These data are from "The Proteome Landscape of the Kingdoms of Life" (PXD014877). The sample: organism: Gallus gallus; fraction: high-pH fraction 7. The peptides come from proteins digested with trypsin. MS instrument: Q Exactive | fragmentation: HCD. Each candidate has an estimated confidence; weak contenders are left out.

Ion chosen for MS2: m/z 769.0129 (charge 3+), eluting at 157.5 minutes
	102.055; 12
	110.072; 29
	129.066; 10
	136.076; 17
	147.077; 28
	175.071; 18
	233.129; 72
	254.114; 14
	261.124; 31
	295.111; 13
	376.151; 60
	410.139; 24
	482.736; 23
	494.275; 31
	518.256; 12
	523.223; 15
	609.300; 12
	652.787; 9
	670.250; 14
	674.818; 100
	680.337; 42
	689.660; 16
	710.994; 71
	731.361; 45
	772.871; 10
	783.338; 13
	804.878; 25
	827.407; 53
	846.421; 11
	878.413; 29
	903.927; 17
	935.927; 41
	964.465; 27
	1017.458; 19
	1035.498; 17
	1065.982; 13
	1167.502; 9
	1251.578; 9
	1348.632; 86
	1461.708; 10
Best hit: SSPYDFM[Oxidation]LPSEAHFADYVGR [secure]
Modifications: oxidation on M7; Elemental formula: C104H145N25O33S; Precursor error: +0.5 ppm; Intensity explained: 93%; Bonds covered: 14 of 19; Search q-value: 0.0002; Source protein: Thiosulfate sulfurtransferase (TST, P25324); Location: 67-86; Order taken from the database: S10-E11, Y17-R20
Interpreted peaks: 102.055 (Imm-E), 110.072 (Imm-H), 136.076 (Imm-Y), 147.077 (a2), 175.071 (b2), 233.129 (internal PY-CO), 254.114 (b3-H2O), 261.124 (internal PY), 295.111 (internal FM[Oxidation]), 376.151 (internal PYD), 410.139 (internal DFM[Oxidation]), 482.736 (y8++), 494.275 (y4), 518.256 (y9++), 523.223 (internal PYDF), 609.300 (y5), 674.818 (y12++), 680.337 (y6), 710.994 (y18+++), 731.361 (y13++), 783.338 (internal PYDFM[Oxidation]L), 804.878 (y14++), 827.407 (y7), 878.413 (y15++), 903.927 (y16-CH4SO++), 935.927 (y16++), 964.465 (y8), 1017.458 (y17++), 1035.498 (y9), 1065.982 (y18++), 1251.578 (y11), 1348.632 (y12), 1461.708 (y13)